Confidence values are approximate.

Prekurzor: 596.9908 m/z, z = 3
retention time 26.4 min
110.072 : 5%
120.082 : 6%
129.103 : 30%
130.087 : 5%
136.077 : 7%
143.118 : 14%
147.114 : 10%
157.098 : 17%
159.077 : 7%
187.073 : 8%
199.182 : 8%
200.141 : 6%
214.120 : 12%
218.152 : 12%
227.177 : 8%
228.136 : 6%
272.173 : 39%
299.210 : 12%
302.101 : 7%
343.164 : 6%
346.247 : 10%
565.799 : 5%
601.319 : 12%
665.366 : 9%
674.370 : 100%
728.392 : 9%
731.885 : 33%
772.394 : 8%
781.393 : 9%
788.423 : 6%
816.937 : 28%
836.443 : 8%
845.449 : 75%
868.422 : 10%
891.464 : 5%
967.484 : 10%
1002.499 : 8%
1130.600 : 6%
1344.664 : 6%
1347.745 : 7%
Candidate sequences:
1) VGGIDPEIIRDYDKAK, probability 99%
Share of listed intensity explained: 68%
Cleavages seen: 8 of 15
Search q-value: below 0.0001
Assigned peaks: 147.114 y(1), 218.152 y(2), 346.247 y(3), 1347.745 y(11), 674.370 y(11) 2+, 731.885 y(12) 2+, 788.423 y(13) 2+, 816.937 y(14) 2+, 845.449 y(15) 2+, 157.098 b(2), 214.120 b(3), 130.087 y(1)-NH3, 200.141 y(2)-H2O, 665.366 y(11)-H2O 2+, 836.443 y(15)-H2O 2+, 129.103 a(2), 199.182 int II-CO, 227.177 int II, 228.136 int GGI, 343.164 int GGID, 136.077 imm. Y

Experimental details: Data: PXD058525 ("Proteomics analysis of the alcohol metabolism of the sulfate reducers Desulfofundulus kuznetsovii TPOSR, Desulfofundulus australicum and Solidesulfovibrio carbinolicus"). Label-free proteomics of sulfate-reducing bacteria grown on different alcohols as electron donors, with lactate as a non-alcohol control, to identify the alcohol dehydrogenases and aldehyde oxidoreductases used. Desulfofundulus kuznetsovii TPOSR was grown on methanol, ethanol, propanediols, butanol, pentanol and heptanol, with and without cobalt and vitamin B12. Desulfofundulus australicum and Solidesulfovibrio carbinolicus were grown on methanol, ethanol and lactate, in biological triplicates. Conditions of this sample: material: cells; genotype: wild type; treatment: electron donor: methanol; dose: 20 mM; medium: sulfate basal medium with cobalt and vitamin B12; time: mid-exponential phase. The peptides result from digestion with trypsin. Data were collected with HCD fragmentation on Orbitrap Exploris 480.